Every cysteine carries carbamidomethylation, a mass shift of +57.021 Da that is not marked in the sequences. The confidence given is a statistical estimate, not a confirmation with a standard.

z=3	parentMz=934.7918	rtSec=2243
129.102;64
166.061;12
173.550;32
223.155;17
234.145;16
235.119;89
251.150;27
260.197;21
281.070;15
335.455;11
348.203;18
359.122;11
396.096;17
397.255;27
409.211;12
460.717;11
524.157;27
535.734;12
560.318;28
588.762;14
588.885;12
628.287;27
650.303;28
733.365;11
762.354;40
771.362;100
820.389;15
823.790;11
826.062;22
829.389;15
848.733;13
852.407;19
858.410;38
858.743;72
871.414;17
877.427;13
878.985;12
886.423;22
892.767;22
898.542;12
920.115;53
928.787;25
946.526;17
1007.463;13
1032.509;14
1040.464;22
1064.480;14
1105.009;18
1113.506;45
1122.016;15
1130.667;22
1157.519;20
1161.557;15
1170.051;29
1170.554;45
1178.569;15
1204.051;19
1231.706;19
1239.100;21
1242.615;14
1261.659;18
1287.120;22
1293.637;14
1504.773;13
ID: KTPHLVNLNEDPLMSECLLYHIK and a calcium ion in place of two protons (+37.947 Da), position not fixed by the fragments (prob. 0.40) or something unlisted (prob. 0.60)
Precursor neutral mass: 2801.354 Da
Peak annotations: 129.102: y1-18, 260.197: y2, 348.203: internal-PHL, 359.122: internal-NED, 397.255: y3, 560.318: y4, 762.354: y12-18^2, 771.362: y12^2, 826.062: y20^3, 858.410: y21^3, 858.743: y21^3 isotope, 928.787: parent-18^3, 946.526: y7, 1105.009: y18-17^2, 1113.506: y8, 1122.016: b19^2, 1161.557: y19-17^2, 1170.051: y19^2, 1170.554: y19^2 isotope, 1261.659: b11, 1287.120: y21^2

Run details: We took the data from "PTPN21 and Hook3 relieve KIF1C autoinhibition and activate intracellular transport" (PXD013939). The sample comes from Homo sapiens. The sample: material: purified recombinant KIF1C-GFP; treatment: none (KIF1C alone); salt: 500 mM NaCl. The protein sample was treated with trypsin for digestion. Mass spectrometer used: Orbitrap Fusion.